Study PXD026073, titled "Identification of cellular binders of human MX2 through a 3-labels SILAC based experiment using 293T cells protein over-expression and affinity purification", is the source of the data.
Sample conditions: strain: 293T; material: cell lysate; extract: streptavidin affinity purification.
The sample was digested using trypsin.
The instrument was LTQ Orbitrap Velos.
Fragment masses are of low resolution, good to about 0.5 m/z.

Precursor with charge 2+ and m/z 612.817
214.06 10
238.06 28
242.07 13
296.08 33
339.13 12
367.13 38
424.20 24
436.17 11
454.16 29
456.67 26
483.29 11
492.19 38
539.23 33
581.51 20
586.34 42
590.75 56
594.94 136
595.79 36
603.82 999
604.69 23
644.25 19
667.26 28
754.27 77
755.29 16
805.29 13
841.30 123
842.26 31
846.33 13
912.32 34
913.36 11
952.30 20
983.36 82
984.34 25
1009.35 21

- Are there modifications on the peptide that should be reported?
  Yes. Modification(s): a heavy SILAC label on R12.

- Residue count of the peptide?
  Residues: 12.

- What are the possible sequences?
  1) QIAASSQDSVGR(+6) (0.99)

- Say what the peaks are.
  a2 214.06, y2 238.06, b2 242.07, b3-NH3 296.08, b4-NH3 367.13, y4 424.20, b5-NH3 454.16, y9(2+) 456.67, y10(2+) 492.19, y5 539.23, precursor-H2O(2+) 603.82, y6 667.26, y7 754.27, y7 iso1 755.29, y8 841.30, y8 iso1 842.26, y9 912.32, y9 iso1 913.36, y10 983.36, y10 iso1 984.34